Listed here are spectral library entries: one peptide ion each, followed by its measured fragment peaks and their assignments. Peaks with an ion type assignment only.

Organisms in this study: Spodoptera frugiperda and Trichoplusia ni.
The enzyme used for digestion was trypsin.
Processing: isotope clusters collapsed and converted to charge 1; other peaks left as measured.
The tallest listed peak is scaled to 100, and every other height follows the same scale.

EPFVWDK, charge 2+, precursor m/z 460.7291
m/z=120.081 intensity=100 ann=Imm-F
m/z=129.102 intensity=21 ann=y1-18
m/z=130.086 intensity=18 ann=y1-17
m/z=147.113 intensity=32 ann=y1
m/z=159.092 intensity=17 ann=Imm-W
m/z=199.107 intensity=4 ann=a2
m/z=209.092 intensity=26 ann=b2-18
m/z=217.134 intensity=3 ann=int PF-28
m/z=219.149 intensity=30 ann=int FV-28
m/z=227.101 intensity=2 ann=b2
m/z=244.129 intensity=3 ann=y2-18
m/z=245.130 intensity=5 ann=int PF
m/z=247.145 intensity=5 ann=int FV
m/z=262.140 intensity=36 ann=y2
m/z=286.156 intensity=3 ann=int VW
m/z=302.113 intensity=5 ann=int WD
m/z=431.194 intensity=5 ann=y3-17
m/z=448.219 intensity=35 ann=y3
m/z=547.288 intensity=13 ann=y4
m/z=694.357 intensity=11 ann=y5
m/z=791.413 intensity=3 ann=y6
Match probability: 0.99

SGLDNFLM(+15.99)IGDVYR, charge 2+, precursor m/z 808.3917
m/z=120.081 intensity=62 ann=Imm-F
m/z=136.075 intensity=10 ann=Imm-Y
m/z=145.061 intensity=10 ann=b2
m/z=175.119 intensity=38 ann=y1
m/z=258.145 intensity=16 ann=b3
m/z=286.139 intensity=8 ann=int GLD
m/z=321.155 intensity=11 ann=y2-17
m/z=338.181 intensity=21 ann=y2
m/z=355.160 intensity=9 ann=b4-18
m/z=373.171 intensity=27 ann=b4
m/z=377.145 intensity=11 ann=int DNF
m/z=437.250 intensity=58 ann=y3
m/z=470.187 intensity=26 ann=b5-17
m/z=552.277 intensity=10 ann=y4
m/z=609.299 intensity=69 ann=y5
m/z=617.254 intensity=14 ann=b6-17
m/z=634.282 intensity=9 ann=b6
m/z=722.382 intensity=54 ann=y6
m/z=805.419 intensity=72 ann=y7-64
m/z=869.417 intensity=39 ann=y7
m/z=918.503 intensity=100 ann=y8-64
m/z=982.500 intensity=39 ann=y8
m/z=1065.570 intensity=39 ann=y9-64
m/z=1129.571 intensity=12 ann=y9
m/z=1179.616 intensity=27 ann=y10-64
m/z=1243.612 intensity=6 ann=y10
m/z=1294.639 intensity=18 ann=y11-64
m/z=1358.643 intensity=6 ann=y11
Match probability: 0.99

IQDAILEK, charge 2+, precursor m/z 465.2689
m/z=129.102 intensity=70 ann=y1-18
m/z=130.086 intensity=45 ann=y1-17
m/z=147.112 intensity=78 ann=y1
m/z=157.133 intensity=8 ann=int AI-28
m/z=159.076 intensity=6 ann=int DA-28
m/z=185.128 intensity=9 ann=int AI
m/z=187.071 intensity=18 ann=int DA
m/z=199.180 intensity=6 ann=int IL-28
m/z=215.138 intensity=8 ann=int LE-28
m/z=225.123 intensity=26 ann=b2-17
m/z=227.174 intensity=8 ann=int IL
m/z=242.149 intensity=28 ann=b2
m/z=243.133 intensity=21 ann=int LE
m/z=244.092 intensity=23 ann=int QD
m/z=258.144 intensity=59 ann=y2-18
m/z=276.154 intensity=58 ann=y2
m/z=300.155 intensity=96 ann=int DAI
m/z=315.129 intensity=43 ann=int QDA
m/z=357.174 intensity=12 ann=b3
m/z=389.239 intensity=100 ann=y3
m/z=410.203 intensity=11 ann=b4-18
m/z=411.186 intensity=43 ann=b4-17
m/z=413.238 intensity=22 ann=int DAIL
m/z=428.212 intensity=23 ann=b4
m/z=502.322 intensity=21 ann=y4
m/z=523.287 intensity=6 ann=b5-18
m/z=524.272 intensity=12 ann=b5-17
m/z=573.360 intensity=33 ann=y5
m/z=688.386 intensity=70 ann=y6
m/z=798.432 intensity=43 ann=y7-18
m/z=799.418 intensity=56 ann=y7-17
m/z=816.444 intensity=33 ann=y7
Match probability: 0.99